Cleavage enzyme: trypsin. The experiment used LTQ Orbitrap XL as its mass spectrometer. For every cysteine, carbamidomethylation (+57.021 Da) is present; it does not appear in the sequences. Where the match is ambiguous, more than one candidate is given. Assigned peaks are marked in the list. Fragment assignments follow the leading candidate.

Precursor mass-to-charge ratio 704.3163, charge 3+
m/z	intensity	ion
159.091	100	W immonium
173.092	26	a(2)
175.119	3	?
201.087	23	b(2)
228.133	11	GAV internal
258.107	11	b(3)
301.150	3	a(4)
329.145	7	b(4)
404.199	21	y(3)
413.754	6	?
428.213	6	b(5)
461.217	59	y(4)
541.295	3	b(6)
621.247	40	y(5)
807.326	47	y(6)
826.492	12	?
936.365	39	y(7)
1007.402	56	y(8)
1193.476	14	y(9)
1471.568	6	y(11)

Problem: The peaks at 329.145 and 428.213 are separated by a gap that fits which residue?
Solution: Observed 99.068, residue mass 99.068, matched to valine (V).

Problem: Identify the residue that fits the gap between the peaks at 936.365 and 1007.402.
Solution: Difference 71.037, in line with alanine (A) (residue mass 71.037).

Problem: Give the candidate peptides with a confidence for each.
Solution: AEGAVLVDYWAEWCGPCK, very high

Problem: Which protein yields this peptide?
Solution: Thioredoxin (trxA, Q88CG6), residues 21 to 38.